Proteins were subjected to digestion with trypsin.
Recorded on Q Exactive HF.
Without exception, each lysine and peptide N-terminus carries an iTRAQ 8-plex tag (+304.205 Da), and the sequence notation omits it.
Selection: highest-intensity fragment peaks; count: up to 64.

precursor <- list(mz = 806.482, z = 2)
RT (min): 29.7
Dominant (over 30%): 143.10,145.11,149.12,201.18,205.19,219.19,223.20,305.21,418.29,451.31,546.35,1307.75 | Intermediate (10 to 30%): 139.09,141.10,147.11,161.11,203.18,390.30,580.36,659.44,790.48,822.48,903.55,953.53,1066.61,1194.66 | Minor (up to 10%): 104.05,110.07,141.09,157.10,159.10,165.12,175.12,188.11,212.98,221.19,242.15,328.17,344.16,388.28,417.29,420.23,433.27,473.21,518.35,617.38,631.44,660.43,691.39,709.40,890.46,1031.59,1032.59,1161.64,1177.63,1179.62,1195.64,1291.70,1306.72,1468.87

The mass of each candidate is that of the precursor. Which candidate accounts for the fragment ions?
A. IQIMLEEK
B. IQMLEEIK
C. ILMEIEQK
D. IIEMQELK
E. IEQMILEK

A (IQIMLEEK). Ion matches (b and y): 14 for A, 8 for B, 4 for C, 5 for D and 6 for E.

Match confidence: 99%
Explained peaks: y1 451.31, y2 580.36, y3 709.40, y4 822.48, y5 953.53, y6 1066.61, y7 1194.66, b1 418.29, b2 546.35, b3 659.44, b4 790.48, b5 903.55, b6 1032.59, b7 1161.64, y3-H2O 691.39, y7-NH3 1177.63, a1 390.30, a2 518.35, a3 631.44, immonium M 104.05, intact tag 305.21